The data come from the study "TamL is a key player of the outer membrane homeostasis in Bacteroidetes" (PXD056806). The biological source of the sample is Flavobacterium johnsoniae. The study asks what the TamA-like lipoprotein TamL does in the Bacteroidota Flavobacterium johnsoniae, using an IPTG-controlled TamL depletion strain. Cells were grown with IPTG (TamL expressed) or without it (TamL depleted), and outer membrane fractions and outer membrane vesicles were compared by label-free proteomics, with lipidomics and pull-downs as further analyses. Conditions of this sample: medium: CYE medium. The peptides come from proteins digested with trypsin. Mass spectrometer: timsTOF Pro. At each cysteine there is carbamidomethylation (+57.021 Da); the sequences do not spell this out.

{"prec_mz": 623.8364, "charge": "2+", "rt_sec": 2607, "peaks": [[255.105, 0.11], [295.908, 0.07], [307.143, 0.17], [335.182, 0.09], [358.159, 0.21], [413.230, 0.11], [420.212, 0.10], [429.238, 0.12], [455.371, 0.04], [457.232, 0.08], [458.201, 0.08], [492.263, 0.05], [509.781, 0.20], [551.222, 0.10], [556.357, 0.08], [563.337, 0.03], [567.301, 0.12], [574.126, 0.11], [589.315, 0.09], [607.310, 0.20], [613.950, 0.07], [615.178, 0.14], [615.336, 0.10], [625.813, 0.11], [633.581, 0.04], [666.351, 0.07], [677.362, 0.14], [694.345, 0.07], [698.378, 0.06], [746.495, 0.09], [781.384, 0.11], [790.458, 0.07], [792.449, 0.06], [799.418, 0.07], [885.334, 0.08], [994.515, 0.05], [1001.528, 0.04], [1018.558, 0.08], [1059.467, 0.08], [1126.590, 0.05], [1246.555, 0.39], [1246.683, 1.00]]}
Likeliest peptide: IDEVLDKVGMK, probability 0.99
PTMs: none
Molecular formula: C54H95N13O18S
Mass error: -4.5 ppm
Matched intensity: 20%
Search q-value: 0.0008
Stretches of unproven order: D6-K11
Fragment annotation:
ion	m/z
b(3)+	358.159
b(4)+	457.232
y(9)++	509.781
y(10)++	567.301
precursor-NH3++	615.336
y(6)+	677.362
y(7)+	790.458
y(9)-NH3+	1001.528
y(9)+	1018.558